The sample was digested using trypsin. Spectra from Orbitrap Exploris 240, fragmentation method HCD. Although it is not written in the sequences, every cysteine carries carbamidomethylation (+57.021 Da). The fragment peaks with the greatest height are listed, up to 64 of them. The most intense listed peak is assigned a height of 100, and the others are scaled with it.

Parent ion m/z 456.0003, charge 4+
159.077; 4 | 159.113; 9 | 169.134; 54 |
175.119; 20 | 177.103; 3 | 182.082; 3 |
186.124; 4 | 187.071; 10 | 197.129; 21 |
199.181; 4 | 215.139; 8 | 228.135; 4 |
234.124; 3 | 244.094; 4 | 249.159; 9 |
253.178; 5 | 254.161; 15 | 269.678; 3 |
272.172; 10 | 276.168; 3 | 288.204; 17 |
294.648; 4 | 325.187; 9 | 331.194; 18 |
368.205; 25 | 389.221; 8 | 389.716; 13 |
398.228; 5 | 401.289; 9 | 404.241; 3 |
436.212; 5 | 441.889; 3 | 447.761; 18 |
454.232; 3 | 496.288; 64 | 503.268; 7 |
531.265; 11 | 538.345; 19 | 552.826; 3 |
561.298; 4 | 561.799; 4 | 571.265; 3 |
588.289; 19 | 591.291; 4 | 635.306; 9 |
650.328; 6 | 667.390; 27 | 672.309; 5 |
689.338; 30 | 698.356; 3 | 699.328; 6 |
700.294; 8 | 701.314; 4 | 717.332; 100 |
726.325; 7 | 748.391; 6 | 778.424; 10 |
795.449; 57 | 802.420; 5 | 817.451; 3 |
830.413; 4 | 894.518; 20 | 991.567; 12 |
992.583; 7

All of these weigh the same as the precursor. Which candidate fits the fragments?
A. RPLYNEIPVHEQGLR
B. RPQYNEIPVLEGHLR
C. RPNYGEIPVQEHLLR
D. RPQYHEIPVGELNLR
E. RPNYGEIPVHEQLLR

Selected: C, RPNYGEIPVQEHLLR. Matched b and y ions per candidate: 3 for A, 3 for B, 21 for C, 3 for D and 18 for E.

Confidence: 99%
Labelled peaks: 159.077 = internal GE-CO, 169.134 = internal PV-CO, 175.119 = y1, 187.071 = internal GE, 197.129 = internal PV, 228.135 = internal VQ, 254.161 = b2, 269.678 = y4++, 288.204 = y2, 294.648 = b5++, 325.187 = internal PVQ, 331.194 = y8+++, 368.205 = b3, 389.221 = y6-H2O++, 389.716 = y6-NH3++, 398.228 = y6++, 401.289 = y3, 447.761 = y7++, 454.232 = internal PVQE, 496.288 = y8++, 531.265 = b4, 538.345 = y4, 552.826 = y9++, 571.265 = b5-NH3, 588.289 = b5, 591.291 = internal PVQEH, 667.390 = y5, 689.338 = a6, 699.328 = b6-H2O, 717.332 = b6, 778.424 = y6-NH3, 795.449 = y6, 802.420 = a7, 830.413 = b7, 894.518 = y7, 991.567 = y8